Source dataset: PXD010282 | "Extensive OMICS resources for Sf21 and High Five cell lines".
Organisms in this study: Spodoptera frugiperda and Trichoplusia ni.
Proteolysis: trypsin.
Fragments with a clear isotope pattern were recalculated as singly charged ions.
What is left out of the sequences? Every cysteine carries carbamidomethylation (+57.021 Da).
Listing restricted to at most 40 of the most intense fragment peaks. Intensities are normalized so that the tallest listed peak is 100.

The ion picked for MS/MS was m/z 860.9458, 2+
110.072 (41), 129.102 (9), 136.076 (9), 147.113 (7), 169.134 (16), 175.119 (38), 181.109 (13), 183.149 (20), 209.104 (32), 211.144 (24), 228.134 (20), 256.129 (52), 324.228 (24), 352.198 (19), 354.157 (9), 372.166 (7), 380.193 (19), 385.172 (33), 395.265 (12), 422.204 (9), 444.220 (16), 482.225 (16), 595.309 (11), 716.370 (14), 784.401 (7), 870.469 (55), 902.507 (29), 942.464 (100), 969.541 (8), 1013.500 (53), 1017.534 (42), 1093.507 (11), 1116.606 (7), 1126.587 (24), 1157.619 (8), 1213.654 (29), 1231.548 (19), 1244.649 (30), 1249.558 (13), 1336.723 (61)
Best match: [Formyl]-QVEPLLAPEGSKPGDR [0.90]
Modifications: formylation on the N-terminus; Chemical formula: C74H121N21O26; Calculated mass: 1719.8792 Da; Precursor mass error: -1.2 ppm; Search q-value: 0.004; Precursor neutral mass: 1719.877 Da
Peaks accounted for: {"175.119": "y1", "183.149": "internal PL-CO", "211.144": "internal PL", "228.134": "a2", "256.129": "b2", "324.228": "internal PLL", "385.172": "b3", "395.265": "internal PLLA", "444.220": "y4", "482.225": "b4", "595.309": "b5", "716.370": "y7", "942.464": "y9", "1013.500": "y10", "1126.587": "y11", "1336.723": "y13"}